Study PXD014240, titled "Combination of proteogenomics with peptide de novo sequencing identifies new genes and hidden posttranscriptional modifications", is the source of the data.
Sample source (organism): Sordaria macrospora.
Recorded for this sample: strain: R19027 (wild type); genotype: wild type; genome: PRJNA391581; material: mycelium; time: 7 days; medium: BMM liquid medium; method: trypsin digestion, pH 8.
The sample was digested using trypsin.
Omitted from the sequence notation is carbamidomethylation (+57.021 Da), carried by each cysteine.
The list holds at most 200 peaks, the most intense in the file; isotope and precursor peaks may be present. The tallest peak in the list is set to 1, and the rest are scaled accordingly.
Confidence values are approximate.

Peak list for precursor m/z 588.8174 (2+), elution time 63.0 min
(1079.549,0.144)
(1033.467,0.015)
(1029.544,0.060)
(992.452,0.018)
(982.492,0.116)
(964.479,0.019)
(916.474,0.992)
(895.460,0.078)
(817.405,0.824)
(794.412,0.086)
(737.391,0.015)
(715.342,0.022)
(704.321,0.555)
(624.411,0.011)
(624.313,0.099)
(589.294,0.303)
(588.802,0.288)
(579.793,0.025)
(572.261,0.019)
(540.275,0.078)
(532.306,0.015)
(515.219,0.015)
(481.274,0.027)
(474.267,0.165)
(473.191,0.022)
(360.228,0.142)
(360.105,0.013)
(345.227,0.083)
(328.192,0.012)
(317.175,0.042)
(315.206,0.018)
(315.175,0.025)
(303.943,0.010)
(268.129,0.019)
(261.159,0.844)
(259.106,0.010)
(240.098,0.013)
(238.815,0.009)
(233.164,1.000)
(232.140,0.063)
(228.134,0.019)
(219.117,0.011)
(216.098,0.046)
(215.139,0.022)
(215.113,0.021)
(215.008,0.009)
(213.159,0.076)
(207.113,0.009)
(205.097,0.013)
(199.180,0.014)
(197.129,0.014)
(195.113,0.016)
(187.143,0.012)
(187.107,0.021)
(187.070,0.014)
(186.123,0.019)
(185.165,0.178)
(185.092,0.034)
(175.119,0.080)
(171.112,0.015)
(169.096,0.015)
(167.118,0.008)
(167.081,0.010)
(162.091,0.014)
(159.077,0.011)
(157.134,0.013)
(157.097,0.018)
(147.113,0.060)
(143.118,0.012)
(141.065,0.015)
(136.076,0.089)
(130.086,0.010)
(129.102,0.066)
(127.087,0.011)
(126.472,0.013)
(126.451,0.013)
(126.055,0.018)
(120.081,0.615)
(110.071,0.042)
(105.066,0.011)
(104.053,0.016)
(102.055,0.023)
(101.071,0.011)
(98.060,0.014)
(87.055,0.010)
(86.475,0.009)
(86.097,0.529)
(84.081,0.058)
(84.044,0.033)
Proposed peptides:
1. FLVLDDEIGR, probability 0.99
Mods: none | Elemental formula: C53H85N13O17 | Matched intensity: 72% | Backbone bonds with an ion: 7 of 9 | Protein match: Phosphoinositide phospholipase C (SMACR_07075, A0A8S8ZLH2) | Position in protein: 695-704 | Precursor neutral mass: 1175.620 Da
Labelled peaks: immonium E-H2O = 84.044, immonium L/I = 86.097, immonium E = 102.055, immonium F = 120.081, int IG-CO = 143.118, int IG = 171.112, y1 = 175.119, int LV-CO = 185.165, int LV = 213.159, y2-NH3 = 215.113, y2 = 232.140, a2 = 233.164, b2 = 261.159, y3 = 345.227, int DDE = 360.105, b3 = 360.228, int LDDE = 473.191, y4 = 474.267, y6 = 704.321, y7 = 817.405, y8 = 916.474